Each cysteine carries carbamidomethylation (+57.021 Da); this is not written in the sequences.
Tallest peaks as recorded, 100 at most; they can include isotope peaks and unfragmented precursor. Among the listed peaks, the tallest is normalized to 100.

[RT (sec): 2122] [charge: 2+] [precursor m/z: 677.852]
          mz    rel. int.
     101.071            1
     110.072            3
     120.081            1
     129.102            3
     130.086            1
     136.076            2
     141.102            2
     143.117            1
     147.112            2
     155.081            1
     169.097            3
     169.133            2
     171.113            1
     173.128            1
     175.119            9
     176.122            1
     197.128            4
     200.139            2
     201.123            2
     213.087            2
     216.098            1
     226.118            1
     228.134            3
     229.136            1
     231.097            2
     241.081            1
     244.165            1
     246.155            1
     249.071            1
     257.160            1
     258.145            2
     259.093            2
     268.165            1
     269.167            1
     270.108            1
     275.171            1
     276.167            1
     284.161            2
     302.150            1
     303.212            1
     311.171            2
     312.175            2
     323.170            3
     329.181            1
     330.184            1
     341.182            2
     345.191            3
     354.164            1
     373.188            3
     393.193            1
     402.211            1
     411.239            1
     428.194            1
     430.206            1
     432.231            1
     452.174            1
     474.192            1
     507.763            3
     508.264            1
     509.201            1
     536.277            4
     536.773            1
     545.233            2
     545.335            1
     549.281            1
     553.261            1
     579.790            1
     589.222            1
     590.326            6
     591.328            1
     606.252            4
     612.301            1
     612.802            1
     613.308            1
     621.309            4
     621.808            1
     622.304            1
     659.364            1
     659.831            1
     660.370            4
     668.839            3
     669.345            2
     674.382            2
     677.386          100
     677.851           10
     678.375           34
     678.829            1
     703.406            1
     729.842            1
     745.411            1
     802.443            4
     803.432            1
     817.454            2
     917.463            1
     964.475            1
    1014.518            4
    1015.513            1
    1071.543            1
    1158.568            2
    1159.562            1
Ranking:
- [+26.0157]-LGSGPDGAEEIKR (low, 40%)
Precursor neutral mass: 1353.689 Da
What each peak is: y1 (175.119), y2 (303.212), y4 (545.335), y5 (674.382), y6 (745.411), y7 (802.443), y8 (917.463), y9 (1014.518), y9++ (507.763), y10 (1071.543), y10++ (536.277), y11 (1158.568), y11++ (579.790), b2 (197.128), b3 (284.161), b4 (341.182), b6 (553.261), b4-H2O (323.170), a2 (169.133), p-H2O++ (668.839), p++ (677.851), GPD internal (270.108), y1 13C (176.122), y9++ 13C (508.264), y10++ 13C (536.773), p-H2O++ 13C (669.345), y9 13C (1015.513), y11 13C (1159.562)

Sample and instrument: Derived from Mus musculus. Conditions of this sample: strain: C57BL/6; material: jejunum enterocytes. The digestion used trypsin. Dissociation method: HCD.